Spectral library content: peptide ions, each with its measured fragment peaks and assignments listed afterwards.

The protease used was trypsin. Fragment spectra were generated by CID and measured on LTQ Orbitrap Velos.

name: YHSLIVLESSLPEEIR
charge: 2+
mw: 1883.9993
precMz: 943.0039
mz_array: [301.130, 326.244, 370.151, 501.247, 586.340, 588.349, 596.316, 614.329, 643.341, 695.388, 713.397, 722.838, 756.425, 779.379, 826.483, 835.919, 843.457, 844.130, 912.968, 925.001, 925.499, 930.488, 955.526, 1042.556, 1059.534, 1093.578, 1111.584, 1129.595, 1172.617, 1224.663, 1242.674, 1271.685, 1295.573, 1384.766, 1442.641, 1444.669, 1497.863, 1548.812, 1584.883, 1710.890]
intensity_array: [5, 4, 3, 3, 3, 9, 4, 14, 100, 3, 20, 16, 26, 7, 19, 7, 16, 3, 11, 6, 13, 25, 12, 16, 21, 3, 10, 7, 23, 44, 23, 22, 13, 7, 6, 30, 8, 3, 10, 4]
ion: ["b2", "internal-LIV", "b3-H2O", "b4", null, null, "b5-H2O", "b5", "y5", "b6-H2O", "b6", null, "y6", null, "b7", null, "y7", null, null, null, null, "y8", "b8", "b9", "y9", null, "b10-H2O", "b10", "y10", "b11-H2O", "b11", "y11", null, "y12", null, null, "y13", null, "y14", "b15"]
Confidence: secure

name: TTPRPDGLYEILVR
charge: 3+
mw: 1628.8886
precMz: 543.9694
mz_array: [157.097, 175.108, 203.103, 274.187, 387.272, 396.734, 401.713, 419.724, 421.243, 430.278, 476.605, 483.244, 492.251, 500.355, 501.257, 523.291, 531.964, 532.298, 533.284, 556.772, 565.778, 604.307, 605.621, 613.312, 622.319, 629.398, 660.852, 669.855, 678.861, 705.402, 714.404, 728.397, 792.459, 838.445]
intensity_array: [1, 3, 8, 8, 9, 7, 1, 3, 1, 1, 11, 1, 3, 8, 7, 70, 4, 4, 1, 3, 7, 2, 1, 2, 8, 7, 2, 2, 7, 2, 100, 2, 3, 3]
ion: [null, "a2", "b2", "y2", "y3", "y6^2", null, "b8^2", null, null, "y12^3", null, "b9-H2O^2", "y4", "b9^2", null, null, null, null, "b10-H2O^2", "b10^2", null, null, "b11-H2O^2", "b11^2", "y5", null, "b12-H2O^2", "b12^2", "y12-H2O^2", "y12^2", "b13^2", "y6", "b8"]
Confidence: secure

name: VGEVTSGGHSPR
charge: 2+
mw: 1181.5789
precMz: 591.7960
mz_array: [229.118, 272.172, 286.139, 355.213, 357.213, 359.203, 369.177, 385.208, 399.696, 440.222, 449.230, 468.245, 486.255, 496.263, 504.746, 513.752, 525.315, 527.329, 528.318, 533.255, 542.261, 553.283, 555.277, 557.832, 573.225, 573.297, 573.789, 580.825, 581.778, 582.242, 582.793, 610.305, 679.327, 697.337, 780.374, 798.385, 809.283, 824.389, 897.453, 911.421]
intensity_array: [5, 25, 43, 8, 17, 37, 8, 23, 11, 11, 36, 14, 9, 11, 14, 30, 17, 17, 7, 8, 37, 18, 10, 5, 5, 7, 30, 7, 6, 12, 45, 46, 11, 68, 15, 100, 8, 28, 16, 24]
ion: ["internal-EV", "y2", "b3", null, "a4", "y3", null, "b4", "y8^2", "y9-H2O^2", "y9^2", "b5-H2O", "b5", "y4", null, "y10^2", null, null, null, "y11-H2O^2", "y11^2", "y5", "b6-H2O", null, null, null, null, null, null, null, "precursor-H2O^2", "y6", "y7-H2O", "y7", "y8-H2O", "y8", null, "b9", "y9", "b10"]
Confidence: secure

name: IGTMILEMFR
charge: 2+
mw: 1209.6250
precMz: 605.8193
mz_array: [272.157, 309.192, 322.187, 327.202, 385.189, 403.200, 453.228, 488.291, 490.239, 498.275, 503.250, 511.761, 516.285, 520.766, 540.272, 556.300, 556.550, 574.800, 582.270, 587.808, 588.313, 596.814, 611.356, 629.368, 695.353, 716.362, 740.400, 741.397, 741.731, 742.065, 758.411, 775.914, 808.437, 823.930, 871.444, 889.450, 939.476, 951.562, 1036.521, 1040.523]
intensity_array: [4, 7, 19, 4, 9, 11, 24, 8, 8, 28, 5, 100, 30, 10, 7, 47, 52, 7, 45, 5, 6, 5, 8, 13, 78, 4, 7, 25, 28, 16, 8, 5, 40, 4, 5, 7, 10, 4, 6, 4]
ion: ["b3", null, "y2", null, "b4-H2O", "b4", "y3", "a5", null, "b5-H2O", null, "y8-H2O^2", "b5", "y8^2", "y9-H2O^2", null, null, null, "y4", null, null, "precursor-H2O^2", "b6-H2O", "b6", "y5", null, "b7-H2O", null, null, null, "b7", null, "y6", null, "b8-H2O", "b8", "y7", null, "b9", "y8"]
Confidence: secure